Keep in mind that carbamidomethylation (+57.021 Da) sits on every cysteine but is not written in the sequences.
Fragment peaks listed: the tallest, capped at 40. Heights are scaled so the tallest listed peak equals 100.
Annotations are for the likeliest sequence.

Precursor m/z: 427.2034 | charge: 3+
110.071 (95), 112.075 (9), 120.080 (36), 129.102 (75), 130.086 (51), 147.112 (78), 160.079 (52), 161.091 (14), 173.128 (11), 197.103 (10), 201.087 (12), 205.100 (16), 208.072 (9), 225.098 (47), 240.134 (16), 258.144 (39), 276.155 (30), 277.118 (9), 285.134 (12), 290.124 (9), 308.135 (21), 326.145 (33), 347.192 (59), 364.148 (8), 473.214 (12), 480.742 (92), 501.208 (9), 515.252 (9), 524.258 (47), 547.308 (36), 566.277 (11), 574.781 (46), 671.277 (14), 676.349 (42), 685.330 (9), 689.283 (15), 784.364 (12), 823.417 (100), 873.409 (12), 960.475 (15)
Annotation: 823.42 [y7], 110.07 [imm H], 480.74 [y8++], 147.11 [y1], 129.10 [y1-H2O], 347.19 [y3], 130.09 [y1-NH3], 225.10 [internal SH], 524.26 [y9++], 574.78 [y10++], 676.35 [y6], 258.14 [y2-H2O], 120.08 [imm F], 547.31 [y5], 326.15 [internal TSH], 276.16 [y2], 308.14 [internal TSH-H2O], 205.10 [a2], 960.48 [y8], 473.21 [internal TSHF], 201.09 [internal AE], 285.13 [internal HF], 197.10 [internal SH-CO], 515.25 [y9-H2O++], 501.21 [internal SHFE], 277.12 [internal FE], 364.15 [internal FES]
First choice: MTSHFESIAEK, 99%
Modifications: none
Formula: C55H86N14O19S
Calculated monoisotopic mass: 1278.5914 Da
Intensity explained: 84%
Bond coverage: 9 of 10
Stretches of unproven order: S7-I8

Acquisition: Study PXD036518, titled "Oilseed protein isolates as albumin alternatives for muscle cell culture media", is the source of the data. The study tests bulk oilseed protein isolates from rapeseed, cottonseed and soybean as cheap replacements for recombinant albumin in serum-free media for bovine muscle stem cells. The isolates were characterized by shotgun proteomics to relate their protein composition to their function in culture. Sample details: organism: Brassica napus; material: rapeseed protein isolate; extract: alkaline extraction, acid precipitation, soluble at pH 7.2, ultrafiltration 3 kDa. Protease used: trypsin. Fragment spectra were generated by HCD and measured on Orbitrap Exploris 480.